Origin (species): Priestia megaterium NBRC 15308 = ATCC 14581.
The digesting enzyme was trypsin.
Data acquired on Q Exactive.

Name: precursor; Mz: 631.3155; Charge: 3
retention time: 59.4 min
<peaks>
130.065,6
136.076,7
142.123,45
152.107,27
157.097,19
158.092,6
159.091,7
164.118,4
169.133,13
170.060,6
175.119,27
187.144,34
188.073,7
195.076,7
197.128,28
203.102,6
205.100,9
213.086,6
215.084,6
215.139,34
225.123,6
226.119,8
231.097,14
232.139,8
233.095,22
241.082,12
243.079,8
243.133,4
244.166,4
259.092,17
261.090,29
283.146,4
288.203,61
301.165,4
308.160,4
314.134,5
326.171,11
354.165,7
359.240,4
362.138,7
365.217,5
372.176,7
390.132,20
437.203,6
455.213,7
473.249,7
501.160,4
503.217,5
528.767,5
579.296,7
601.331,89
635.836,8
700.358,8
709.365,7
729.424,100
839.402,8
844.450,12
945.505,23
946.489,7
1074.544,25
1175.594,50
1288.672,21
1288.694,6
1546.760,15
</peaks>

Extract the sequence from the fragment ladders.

At charge 3+, a precursor m/z of 631.3155 gives a neutral mass of 1890.925 Da.

y ladder from the C-terminus, baseline water + proton = 19.018:
y1 175.119: +156.101 = R
y2 288.203: +113.084 = L/I
y ion 601.331: +313.128 = a stretch that the mass alone does not identify
y ion 729.424: +128.093 = K
y ion 844.450: +115.026 = D
y ion 945.505: +101.055 = T
y ion 1074.544: +129.039 = E
y ion 1175.594: +101.050 = T
y ion 1288.672: +113.078 = L/I
y ion 1546.760: +258.088 = maybe E + E
Delta (MH+ - last y): 345.17 = a stretch that the mass alone does not identify

What the steps support is [345.17 Da][258.088 Da]LTETDK[313.128 Da]LR; they leave the rest open. L = Leu or Ile.

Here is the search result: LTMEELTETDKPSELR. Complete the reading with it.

345.17 = LTM (calculated 345.172)
258.088 = EE (calculated 258.085)
313.128 = PSE (calculated 313.127)
Its calculated mass is 1890.924 Da, and the precursor gives 1890.925.

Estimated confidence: high, 99%
Peak assignments: 158.092 (y(1)-NH3) | 175.119 (y(1)) | 187.144 (a(2)) | 197.128 (b(2)-H2O) | 203.102 (internal-TE-CO) | 205.100 (internal-TM-CO) | 213.086 (internal-TE-H2O) | 215.084 (internal-TM-H2O) | 215.139 (b(2)) | 225.123 (internal-EL-H2O) | 231.097 (internal-TE) | 233.095 (internal-TM) | 241.082 (internal-EE-H2O) | 243.079 (internal-ME-H2O) | 243.133 (internal-EL) | 259.092 (internal-EE) | 261.090 (internal-ME) | 288.203 (y(2)) | 301.165 (y(5)++) | 314.134 (internal-PSE) | 354.165 (internal-EEL-H2O) | 362.138 (internal-TME) | 365.217 (y(6)++) | 372.176 (internal-EEL) | 390.132 (internal-MEE) | 473.249 (y(8)++) | 503.217 (internal-MEEL) | 528.767 (y(9)-H2O++) | 579.296 (y(10)-H2O++) | 601.331 (y(5)) | 635.836 (y(11)-H2O++) | 700.358 (y(12)-H2O++) | 709.365 (y(12)++) | 729.424 (y(6)) | 839.402 (y(14)++) | 844.450 (y(7)) | 945.505 (y(8)) | 1074.544 (y(9)) | 1175.594 (y(10)) | 1288.672 (y(11)) | 1546.760 (y(13))